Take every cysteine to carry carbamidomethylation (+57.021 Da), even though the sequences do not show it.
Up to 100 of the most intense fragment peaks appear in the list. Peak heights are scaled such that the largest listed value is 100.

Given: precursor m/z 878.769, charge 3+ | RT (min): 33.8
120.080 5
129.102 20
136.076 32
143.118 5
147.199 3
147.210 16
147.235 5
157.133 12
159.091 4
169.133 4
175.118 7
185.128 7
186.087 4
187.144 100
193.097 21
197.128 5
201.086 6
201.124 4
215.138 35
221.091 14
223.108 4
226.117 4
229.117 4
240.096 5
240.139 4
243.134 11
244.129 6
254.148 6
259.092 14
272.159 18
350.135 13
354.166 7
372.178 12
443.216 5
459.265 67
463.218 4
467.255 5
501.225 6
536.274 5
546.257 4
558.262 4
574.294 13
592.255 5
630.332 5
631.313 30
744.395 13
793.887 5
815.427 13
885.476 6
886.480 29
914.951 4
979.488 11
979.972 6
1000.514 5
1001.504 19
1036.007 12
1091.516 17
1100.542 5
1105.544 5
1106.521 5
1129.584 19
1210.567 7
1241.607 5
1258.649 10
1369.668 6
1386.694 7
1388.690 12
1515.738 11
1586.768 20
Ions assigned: 136.076: Y immonium; 157.133: IA-CO internal; 175.118: y1; 185.128: IA internal; 187.144: a2; 193.097: GY-CO internal; 197.128: b2-H2O; 201.086: AE internal; 215.138: b2; 221.091: GY internal; 243.134: EL internal; 244.129: KD internal; 254.148: b3-H2O; 259.092: EE internal; 272.159: b3; 350.135: GYE internal; 354.166: ELE-H2O internal; 372.178: ELE internal; 459.265: y5; 463.218: LGYE internal; 501.225: QEKD internal; 546.257: b5-H2O; 574.294: y6; 631.313: y7; 744.395: y8; 793.887: y16 2+; 815.427: y9; 886.480: y10; 914.951: y18 2+; 979.488: y19 2+; 1001.504: y11; 1036.007: y20 2+; 1091.516: y21-H2O 2+; 1100.542: y21 2+; 1129.584: y12; 1210.567: y23 2+; 1241.607: y13-NH3; 1258.649: y13; 1369.668: y14-NH3; 1386.694: y14; 1515.738: y15; 1586.768: y16
Call: TLGYELEEIAEQEKDAALGN(+0.98)GGLGR
Est. probability: 0.99
Other candidates: none

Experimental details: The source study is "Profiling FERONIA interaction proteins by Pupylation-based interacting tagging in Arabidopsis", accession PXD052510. The sample originates from Arabidopsis thaliana. Experimental condition: strain: Col-0; extract: anti-FLAG immunoprecipitation of pupylated proteins. The protease used was trypsin. Measured on Orbitrap Fusion Lumos (HCD).